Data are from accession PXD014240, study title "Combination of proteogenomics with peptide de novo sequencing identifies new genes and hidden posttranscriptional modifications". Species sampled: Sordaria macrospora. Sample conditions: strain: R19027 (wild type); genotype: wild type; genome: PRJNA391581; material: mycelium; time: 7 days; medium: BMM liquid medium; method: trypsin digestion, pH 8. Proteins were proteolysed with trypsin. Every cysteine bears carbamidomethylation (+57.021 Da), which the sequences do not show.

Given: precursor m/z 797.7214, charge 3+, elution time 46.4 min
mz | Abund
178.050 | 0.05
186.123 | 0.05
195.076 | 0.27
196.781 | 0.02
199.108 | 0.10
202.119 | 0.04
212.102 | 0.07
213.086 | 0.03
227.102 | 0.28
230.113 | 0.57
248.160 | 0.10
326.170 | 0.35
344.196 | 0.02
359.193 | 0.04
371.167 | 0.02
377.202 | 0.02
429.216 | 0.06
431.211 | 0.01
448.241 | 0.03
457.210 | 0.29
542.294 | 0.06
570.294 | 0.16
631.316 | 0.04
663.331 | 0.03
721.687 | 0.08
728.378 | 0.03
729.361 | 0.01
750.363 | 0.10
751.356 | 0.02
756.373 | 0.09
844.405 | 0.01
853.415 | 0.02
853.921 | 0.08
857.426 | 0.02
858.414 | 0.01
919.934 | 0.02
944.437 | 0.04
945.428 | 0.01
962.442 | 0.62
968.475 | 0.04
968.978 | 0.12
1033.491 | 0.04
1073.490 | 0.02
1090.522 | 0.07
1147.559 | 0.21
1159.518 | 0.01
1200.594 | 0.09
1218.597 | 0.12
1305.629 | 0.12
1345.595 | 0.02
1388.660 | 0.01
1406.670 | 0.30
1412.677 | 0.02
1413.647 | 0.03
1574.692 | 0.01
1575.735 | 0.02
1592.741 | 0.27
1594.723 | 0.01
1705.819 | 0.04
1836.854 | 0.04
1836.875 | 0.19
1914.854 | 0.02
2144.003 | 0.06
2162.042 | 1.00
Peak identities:
mz,ion
186.123,internal-GK
199.108,internal-PE-CO
202.119,a2
212.102,b2-H2O
213.086,b2-NH3
227.102,internal-PE
230.113,b2
248.160,y2
326.170,internal-PEV
359.193,y3-H2O
377.202,y3
431.211,y4-NH3
448.241,y4
457.210,internal-PEVM
570.294,internal-PEVMI
663.331,y6
750.363,y7
756.373,internal-PEVMIW
853.415,y16^2
944.437,y9-H2O
962.442,y9
968.475,y18^2
1147.559,y11
1200.594,y12-H2O
1218.597,y12
1305.629,y13
1388.660,y14-H2O
1406.670,y14
1412.677,b13-NH3
1575.735,y15-NH3
1592.741,y15
1705.819,y16
1836.875,y17
2144.003,b20
2162.042,y20
Matches: {"TQPEVMIWTSAGKPDSSQAETK": "firm"}
Elemental formula: C102H163N27O37S; Precursor mass error: -0.0 ppm; Backbone bonds with an ion: 15 of 21; Organism: Sordaria macrospora; Neutral mass: 2390.142 Da